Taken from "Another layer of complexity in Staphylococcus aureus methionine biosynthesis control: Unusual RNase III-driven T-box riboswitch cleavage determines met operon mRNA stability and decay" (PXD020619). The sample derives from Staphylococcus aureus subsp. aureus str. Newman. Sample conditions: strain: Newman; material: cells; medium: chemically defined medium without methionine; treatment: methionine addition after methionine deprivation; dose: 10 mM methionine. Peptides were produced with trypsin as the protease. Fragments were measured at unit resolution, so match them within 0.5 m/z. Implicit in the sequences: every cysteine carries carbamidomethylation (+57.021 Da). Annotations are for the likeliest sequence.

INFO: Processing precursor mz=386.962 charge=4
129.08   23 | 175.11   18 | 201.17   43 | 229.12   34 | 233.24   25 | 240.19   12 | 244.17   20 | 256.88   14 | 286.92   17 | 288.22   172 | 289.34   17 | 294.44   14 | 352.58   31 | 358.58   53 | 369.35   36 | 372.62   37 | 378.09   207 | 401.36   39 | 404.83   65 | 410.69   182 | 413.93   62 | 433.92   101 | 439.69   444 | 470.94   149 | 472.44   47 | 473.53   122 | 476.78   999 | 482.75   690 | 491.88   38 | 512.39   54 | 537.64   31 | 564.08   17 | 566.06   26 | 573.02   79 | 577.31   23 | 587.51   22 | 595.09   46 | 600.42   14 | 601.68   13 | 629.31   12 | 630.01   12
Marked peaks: b2 (229.12) | y2 (288.22) | y3 (401.36) | y11+++ (439.69) | b8-H2O++ (470.94) | y4 (472.44) | y8++ (473.53) | y12-H2O+++ (476.78) | y12+++ (482.75) | b10++ (573.02) | y5 (587.51) | y10++ (595.09)
Putative IDs:
1) VEKNETEKDALIR | 99%
Mods: none | Elemental formula: C65H113N19O24 | Monoisotopic mass: 1543.8206 Da | Share of listed intensity explained: 70% | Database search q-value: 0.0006 | Source protein: 8-oxo-dGTP diphosphatase (NWMN_2387, A0A0H3KAH9)